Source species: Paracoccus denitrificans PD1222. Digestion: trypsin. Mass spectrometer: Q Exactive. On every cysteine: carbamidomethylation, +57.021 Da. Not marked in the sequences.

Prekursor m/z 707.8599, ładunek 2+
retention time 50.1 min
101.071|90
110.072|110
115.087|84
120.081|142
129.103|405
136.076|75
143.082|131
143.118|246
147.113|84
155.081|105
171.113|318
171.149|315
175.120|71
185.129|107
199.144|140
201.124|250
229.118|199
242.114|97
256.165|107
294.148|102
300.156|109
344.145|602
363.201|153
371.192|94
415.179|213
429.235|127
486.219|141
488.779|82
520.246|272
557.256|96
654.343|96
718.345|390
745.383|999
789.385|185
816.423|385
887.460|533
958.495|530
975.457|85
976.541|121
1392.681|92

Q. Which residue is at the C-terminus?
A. Arginine, written R.

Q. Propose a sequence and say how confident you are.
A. LDDIAAAPIGDTSR
Reliability: 0.99

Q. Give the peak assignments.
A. y7 745.383 | b3 344.145 | y9 887.460 | y10 958.495 | y8 816.423 | internal-IG 171.113 | a2 201.124 | internal-IG-CO 143.118 | internal-DDIA 415.179 | b2 229.118 | y3 363.201 | internal-AA 143.082 | internal-DIA 300.156 | internal-IAA 256.165 | internal-IA 185.129 | internal-DIAA 371.192 | internal-AA-CO 115.087 | y1 175.120